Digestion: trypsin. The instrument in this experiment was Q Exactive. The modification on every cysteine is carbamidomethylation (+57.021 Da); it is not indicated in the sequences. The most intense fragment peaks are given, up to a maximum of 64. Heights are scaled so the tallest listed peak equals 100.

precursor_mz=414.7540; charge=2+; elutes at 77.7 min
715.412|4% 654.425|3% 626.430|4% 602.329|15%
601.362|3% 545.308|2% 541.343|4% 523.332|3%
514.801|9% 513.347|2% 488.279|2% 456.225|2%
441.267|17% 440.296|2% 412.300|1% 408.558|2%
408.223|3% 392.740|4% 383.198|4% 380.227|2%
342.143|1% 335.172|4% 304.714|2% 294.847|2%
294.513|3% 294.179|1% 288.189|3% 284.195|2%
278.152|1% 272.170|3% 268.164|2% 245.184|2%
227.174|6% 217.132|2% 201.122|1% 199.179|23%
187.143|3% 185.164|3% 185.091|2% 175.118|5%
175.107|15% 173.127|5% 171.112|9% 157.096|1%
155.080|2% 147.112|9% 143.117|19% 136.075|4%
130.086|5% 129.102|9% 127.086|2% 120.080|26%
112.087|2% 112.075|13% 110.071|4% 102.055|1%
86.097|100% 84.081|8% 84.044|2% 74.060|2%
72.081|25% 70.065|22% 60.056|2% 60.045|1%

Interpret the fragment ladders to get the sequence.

At charge 2+, a precursor m/z of 414.7540 gives a neutral mass of 827.493 Da.

y series read C-terminus first; origin at water plus a proton (19.018):
y1 147.112: +128.094 = K
y2 278.152: +131.040 = M
y3 335.172: +57.020 = G
y5 545.308: +210.136 = tentatively L/I + P, order unknown
y6 602.329: +57.021 = G
y7 715.412: +113.083 = L/I
The gap from the last y ion to the whole peptide (MH+) is 113.09, which corresponds to L/I

b series from the N-terminal end, starting value H+ (1.007):
b2 227.174: +226.167 = possibly L/I + L/I
b3 284.195: +57.021 = G

What the steps support is LLG[210.136 Da]GMK; they leave the rest open. Any L could be I.

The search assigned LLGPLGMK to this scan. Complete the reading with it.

PL accounts for the 210.136 gap (calc. 210.137).
Peptide mass: 827.494 Da (calculated).

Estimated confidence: 0.99
Matched peaks: 147.112 (y1) | 278.152 (y2) | 335.172 (y3) | 545.308 (y5) | 602.329 (y6) | 715.412 (y7) | 227.174 (b2) | 284.195 (b3) | 129.102 (y1-H2O) | 130.086 (y1-NH3) | 199.179 (a2) | 127.086 (int(GP-CO)) | 143.117 (int(LG-CO)) | 155.080 (int(GP)) | 171.112 (int(LG)) | 268.164 (int(LGP)) | 70.065 (imm P) | 84.081 (imm K-NH3) | 86.097 (imm L/I)